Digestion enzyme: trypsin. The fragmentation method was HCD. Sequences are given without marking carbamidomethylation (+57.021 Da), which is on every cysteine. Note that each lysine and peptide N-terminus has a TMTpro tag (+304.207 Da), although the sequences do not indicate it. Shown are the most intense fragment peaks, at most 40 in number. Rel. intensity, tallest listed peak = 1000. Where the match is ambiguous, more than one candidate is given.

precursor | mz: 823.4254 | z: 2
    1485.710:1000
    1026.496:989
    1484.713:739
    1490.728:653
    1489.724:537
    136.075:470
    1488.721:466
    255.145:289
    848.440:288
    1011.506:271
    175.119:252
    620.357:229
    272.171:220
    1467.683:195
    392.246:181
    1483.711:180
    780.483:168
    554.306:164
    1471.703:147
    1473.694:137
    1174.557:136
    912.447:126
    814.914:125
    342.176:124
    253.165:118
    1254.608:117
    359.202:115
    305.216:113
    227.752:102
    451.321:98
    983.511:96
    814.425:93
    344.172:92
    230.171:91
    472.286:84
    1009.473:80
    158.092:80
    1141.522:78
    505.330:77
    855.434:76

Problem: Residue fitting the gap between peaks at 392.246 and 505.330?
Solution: The distance between the peaks is 113.084, which fits the residue mass of leucine or isoleucine (L/I), 113.084.

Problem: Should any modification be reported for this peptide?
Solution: Nope.

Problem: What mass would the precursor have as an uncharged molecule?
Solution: 1644.836 Da, the result of (m/z minus 1.00728) times 2.

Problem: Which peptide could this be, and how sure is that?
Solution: {"SLDNGGYYISPR": "very high, 99%"}

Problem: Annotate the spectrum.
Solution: {"y1": 175.119, "y2": 272.171, "y3": 359.202, "y4": 472.286, "y7": 855.434, "y8": 912.447, "y9": 1026.496, "y10": 1141.522, "y11": 1254.608, "b1": 392.246, "b2": 505.330, "b3": 620.357, "b6": 848.440, "b7": 1011.506, "b8": 1174.557, "y1-NH3": 158.092, "y2-NH3": 255.145, "y3-NH3": 342.176, "y9-NH3": 1009.473, "a7": 983.511, "prec-H2O(2+)": 814.425, "prec-NH3(2+)": 814.914, "Y immonium": 136.075, "whole tag": 305.216}